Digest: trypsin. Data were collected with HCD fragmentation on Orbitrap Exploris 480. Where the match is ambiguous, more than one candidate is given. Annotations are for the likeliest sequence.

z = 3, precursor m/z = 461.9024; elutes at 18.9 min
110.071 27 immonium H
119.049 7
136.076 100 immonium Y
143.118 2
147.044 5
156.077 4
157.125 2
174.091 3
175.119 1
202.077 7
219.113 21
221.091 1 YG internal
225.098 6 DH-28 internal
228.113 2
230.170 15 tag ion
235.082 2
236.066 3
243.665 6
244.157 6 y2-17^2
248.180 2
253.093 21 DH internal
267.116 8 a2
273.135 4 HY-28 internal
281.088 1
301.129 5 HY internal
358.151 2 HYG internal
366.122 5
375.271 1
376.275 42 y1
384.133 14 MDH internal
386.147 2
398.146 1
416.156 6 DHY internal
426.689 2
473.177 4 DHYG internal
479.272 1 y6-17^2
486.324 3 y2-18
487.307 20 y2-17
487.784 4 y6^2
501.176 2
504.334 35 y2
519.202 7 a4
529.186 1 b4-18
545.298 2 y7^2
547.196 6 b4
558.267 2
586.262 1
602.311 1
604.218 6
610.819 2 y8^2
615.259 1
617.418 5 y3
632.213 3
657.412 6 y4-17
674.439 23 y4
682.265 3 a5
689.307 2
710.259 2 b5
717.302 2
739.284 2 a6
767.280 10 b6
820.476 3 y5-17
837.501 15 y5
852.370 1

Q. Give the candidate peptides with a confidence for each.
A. YMDHYGIQK(tmt)
Match confidence: secure

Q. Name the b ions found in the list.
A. b4, b5 and b6.

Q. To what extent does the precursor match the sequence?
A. Using the theoretical m/z of 461.9025, one obtains an error of -0.1 ppm.

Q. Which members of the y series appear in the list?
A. y1, y2, y3, y4, y5, y6, y7 and y8.